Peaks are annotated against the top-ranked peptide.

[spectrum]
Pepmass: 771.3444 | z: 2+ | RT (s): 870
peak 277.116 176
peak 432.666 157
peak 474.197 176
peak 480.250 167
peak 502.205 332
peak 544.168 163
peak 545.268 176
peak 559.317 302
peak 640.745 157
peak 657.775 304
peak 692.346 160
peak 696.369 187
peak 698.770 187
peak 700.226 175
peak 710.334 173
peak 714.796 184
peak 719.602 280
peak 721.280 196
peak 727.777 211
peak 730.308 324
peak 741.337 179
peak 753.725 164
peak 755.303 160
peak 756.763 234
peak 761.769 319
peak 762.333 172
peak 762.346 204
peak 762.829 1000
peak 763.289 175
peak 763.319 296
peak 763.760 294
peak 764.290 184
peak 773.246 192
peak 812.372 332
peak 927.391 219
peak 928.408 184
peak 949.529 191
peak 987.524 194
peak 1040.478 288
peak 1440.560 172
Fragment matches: y5 741.34, y6 +A 812.37, y7 +D 927.39, y8 +L 1040.48, y10++ +NC[+57.0215] 657.78, y11++ +N 714.80, b4 502.21, b6 +LD 730.31, precursor-H2O++ 762.35, precursor-NH3++ 762.83
Interpretation: INNC[+57.0215]LDAHNEWR
Confidence: confident, 99%
Mods: carbamidomethylation on C4; Molecular formula: C64H96N22O21S; Calculated monoisotopic mass: 1540.6841 Da; Precursor mass error: -6.4 ppm; Bonds covered: 6 of 11; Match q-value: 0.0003; Peptide ends: one end was not made by the enzyme; Residues whose order the peaks leave open: N3-C4, H8-R12

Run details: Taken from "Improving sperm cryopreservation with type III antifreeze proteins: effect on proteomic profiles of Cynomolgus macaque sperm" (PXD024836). Recorded for this sample: organism: Macaca fascicularis; material: sperm. The proteins had been digested by trypsin. Instrument of acquisition: timsTOF Pro.